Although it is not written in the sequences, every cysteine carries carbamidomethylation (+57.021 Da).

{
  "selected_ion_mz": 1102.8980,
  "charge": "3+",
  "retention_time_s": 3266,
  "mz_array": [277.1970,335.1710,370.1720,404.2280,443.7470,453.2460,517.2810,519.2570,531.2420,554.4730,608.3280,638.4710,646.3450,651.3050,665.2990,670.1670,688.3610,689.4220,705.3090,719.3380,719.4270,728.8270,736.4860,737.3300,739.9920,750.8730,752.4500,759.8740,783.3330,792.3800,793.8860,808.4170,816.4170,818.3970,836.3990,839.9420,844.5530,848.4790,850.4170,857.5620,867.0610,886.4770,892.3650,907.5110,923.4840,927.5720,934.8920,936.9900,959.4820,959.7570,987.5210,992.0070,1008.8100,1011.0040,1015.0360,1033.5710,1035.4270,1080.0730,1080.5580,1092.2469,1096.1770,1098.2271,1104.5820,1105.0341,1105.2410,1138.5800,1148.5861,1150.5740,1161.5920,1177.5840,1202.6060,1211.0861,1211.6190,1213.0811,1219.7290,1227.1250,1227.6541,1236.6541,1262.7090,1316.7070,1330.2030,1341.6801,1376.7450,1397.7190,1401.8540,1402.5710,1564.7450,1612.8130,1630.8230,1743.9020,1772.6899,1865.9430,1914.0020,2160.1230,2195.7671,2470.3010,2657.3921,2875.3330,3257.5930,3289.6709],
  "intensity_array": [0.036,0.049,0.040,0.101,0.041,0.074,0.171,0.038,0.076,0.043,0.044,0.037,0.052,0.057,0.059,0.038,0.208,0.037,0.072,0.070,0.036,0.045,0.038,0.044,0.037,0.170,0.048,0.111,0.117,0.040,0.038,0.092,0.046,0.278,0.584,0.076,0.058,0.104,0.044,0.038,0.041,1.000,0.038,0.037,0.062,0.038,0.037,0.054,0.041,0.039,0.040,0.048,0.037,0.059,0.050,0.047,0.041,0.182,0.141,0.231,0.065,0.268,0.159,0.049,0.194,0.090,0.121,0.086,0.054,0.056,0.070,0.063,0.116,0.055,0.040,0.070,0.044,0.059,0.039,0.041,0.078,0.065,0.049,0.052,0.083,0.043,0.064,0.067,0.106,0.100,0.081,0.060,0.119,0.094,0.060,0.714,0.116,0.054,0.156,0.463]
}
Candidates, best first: {"MQGYGLSVPQVQQTILTSNLDFPTGNIQTR": "90%"}
PTMs: none | Molecular formula: C144H232N40O47S | Calculated monoisotopic mass: 3305.6714 Da | Bonds covered: 10 of 29 | Protein: Hydrophobic/amphiphilic exporter-1, HAE1 family (SAMN05444388_101682, A0A1M5H3U1) | Location: 192-221 | Protein's organism: Flavobacterium johnsoniae | Residues the ladder does not order: M1-L6, P9-I15, T17-L20, P23-T24, G25-I27, Q28-R30
Assignments: y3 at 404.2280, y6 at 688.3610, y8 at 886.4770, y8^2 at 443.7470, y9^2 at 517.2810, y10 at 1148.5861, y24 at 2657.3921, b7 at 737.3300, b8 at 836.3990, b15 at 1630.8230, b16 at 1743.9020, y17-H2O^2 at 936.9900, y22-H2O^2 at 1227.1250, y22-NH3^2 at 1227.6541, y25-H2O^2 at 1376.7450, b8-H2O at 818.3970, b15-H2O at 1612.8130, b18-H2O at 1914.0020, internal PTGN at 370.1720, internal PQVQ at 453.2460

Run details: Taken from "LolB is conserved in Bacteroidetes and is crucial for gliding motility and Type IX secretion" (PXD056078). Origin (species): Flavobacterium johnsoniae. Proteolytic enzyme: trypsin. Which instrument? timsTOF Pro.